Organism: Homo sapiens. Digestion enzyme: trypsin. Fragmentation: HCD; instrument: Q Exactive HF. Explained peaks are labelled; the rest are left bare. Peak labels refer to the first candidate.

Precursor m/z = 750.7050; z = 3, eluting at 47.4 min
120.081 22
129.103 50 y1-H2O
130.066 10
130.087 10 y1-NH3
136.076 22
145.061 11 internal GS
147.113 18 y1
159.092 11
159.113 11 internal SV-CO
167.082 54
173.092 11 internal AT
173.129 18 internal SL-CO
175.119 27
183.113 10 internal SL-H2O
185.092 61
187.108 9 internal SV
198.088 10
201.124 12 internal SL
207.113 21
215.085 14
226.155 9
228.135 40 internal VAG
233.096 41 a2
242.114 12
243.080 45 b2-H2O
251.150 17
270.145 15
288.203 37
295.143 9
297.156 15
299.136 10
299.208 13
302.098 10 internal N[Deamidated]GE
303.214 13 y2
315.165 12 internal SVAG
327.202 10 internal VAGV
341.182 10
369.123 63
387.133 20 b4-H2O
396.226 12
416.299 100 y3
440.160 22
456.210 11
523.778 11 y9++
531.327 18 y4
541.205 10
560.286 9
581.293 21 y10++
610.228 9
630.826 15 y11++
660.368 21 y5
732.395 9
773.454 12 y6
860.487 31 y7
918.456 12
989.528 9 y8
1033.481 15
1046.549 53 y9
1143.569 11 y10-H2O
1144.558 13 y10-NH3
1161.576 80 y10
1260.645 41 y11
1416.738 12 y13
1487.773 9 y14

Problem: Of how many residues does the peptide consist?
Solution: The peptide has 22 residues.

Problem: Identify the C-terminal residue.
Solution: That is lysine (K).

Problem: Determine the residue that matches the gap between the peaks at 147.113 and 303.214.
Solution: Subtraction gives 156.101, which matches the residue mass of arginine (R) (156.101).

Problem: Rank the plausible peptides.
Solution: EMGSATSVAGVVN[Deamidated]GESLEDIRK - very high, 99%

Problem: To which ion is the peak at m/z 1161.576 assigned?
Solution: The identity of the m/z 1161.576 peak is y10: the last 10 residues (NGESLEDIRK), charge 1+.

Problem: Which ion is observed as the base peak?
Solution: The ion y3 gives the peak at m/z 416.299; it corresponds to the last 3 residues (IRK), charge 1+.